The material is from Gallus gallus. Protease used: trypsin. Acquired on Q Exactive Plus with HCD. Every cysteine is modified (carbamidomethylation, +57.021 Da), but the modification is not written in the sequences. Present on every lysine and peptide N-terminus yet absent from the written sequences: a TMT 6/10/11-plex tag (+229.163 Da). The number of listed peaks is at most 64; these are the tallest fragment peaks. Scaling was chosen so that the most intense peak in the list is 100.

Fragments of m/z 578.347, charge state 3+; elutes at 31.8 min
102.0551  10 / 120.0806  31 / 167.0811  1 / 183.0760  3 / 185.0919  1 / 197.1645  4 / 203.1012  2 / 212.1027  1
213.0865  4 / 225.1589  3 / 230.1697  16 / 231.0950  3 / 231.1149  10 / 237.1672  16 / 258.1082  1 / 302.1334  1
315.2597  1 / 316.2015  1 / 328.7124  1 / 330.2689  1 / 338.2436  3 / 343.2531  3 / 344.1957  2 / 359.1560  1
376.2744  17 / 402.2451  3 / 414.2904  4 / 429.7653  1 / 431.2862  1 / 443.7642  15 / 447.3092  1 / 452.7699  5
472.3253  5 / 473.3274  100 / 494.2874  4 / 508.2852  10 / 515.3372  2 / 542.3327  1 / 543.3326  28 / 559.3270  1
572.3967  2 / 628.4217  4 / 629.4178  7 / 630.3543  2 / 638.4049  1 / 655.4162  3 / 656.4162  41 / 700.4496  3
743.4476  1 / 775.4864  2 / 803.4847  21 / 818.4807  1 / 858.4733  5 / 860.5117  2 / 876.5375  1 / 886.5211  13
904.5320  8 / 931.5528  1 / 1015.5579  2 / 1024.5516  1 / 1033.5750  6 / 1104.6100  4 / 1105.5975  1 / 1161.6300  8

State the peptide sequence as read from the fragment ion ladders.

With m/z 578.347 and charge 3+, the precursor has a neutral mass of 1732.019 Da.

From the C-terminus, the y series, with water plus one proton (19.018) as its origin:
y1 376.2744: +357.2566 = K(+229.16)
y2 473.3274: +97.0530 = P
y3 572.3967: +99.0693 = V
y4 629.4178: +57.0211 = G
y5 700.4496: +71.0318 = A
MH+ - last y ion: 1032.58 = a gap that this step does not resolve

From the N-terminus, the b series, with one proton (1.007) as its origin:
b1 343.2531: +342.2458 = L/I with the terminal +229.16
b2 414.2904: +71.0373 = A
b3 543.3326: +129.0422 = E
b4 656.4162: +113.0836 = L/I
b5 803.4847: +147.0685 = F
b6 904.5320: +101.0473 = T
b7 1033.5750: +129.0430 = E
b8 1104.6100: +71.0350 = A
b9 1161.6300: +57.0200 = G
The last b ion falls 553.39 short of MH+ minus water, which corresponds to a gap that this step does not resolve

We match the spectrum to LAEIFTEAGVPK, calculated mass 1732.018 Da. Note that the steps do not separate L from I.

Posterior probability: 0.99
Labelled peaks:
  376.2744 y(1)
  473.3274 y(2)
  237.1672 y(2)(2+)
  572.3967 y(3)
  629.4178 y(4)
  700.4496 y(5)
  343.2531 b(1)
  414.2904 b(2)
  543.3326 b(3)
  656.4162 b(4)
  803.4847 b(5)
  904.5320 b(6)
  1033.5750 b(7)
  1104.6100 b(8)
  1161.6300 b(9)
  638.4049 b(4)-H2O
  886.5211 b(6)-H2O
  1015.5579 b(7)-H2O
  315.2597 a(1)
  515.3372 a(3)
  628.4217 a(4)
  775.4864 a(5)
  876.5375 a(6)
  203.1012 internal-TE-CO
  213.0865 internal-TE-H2O
  231.0950 internal-TE
  258.1082 internal-EAG
  302.1334 internal-TEA
  359.1560 internal-TEAG
  102.0551 immonium E
  120.0806 immonium F
  230.1697 intact tag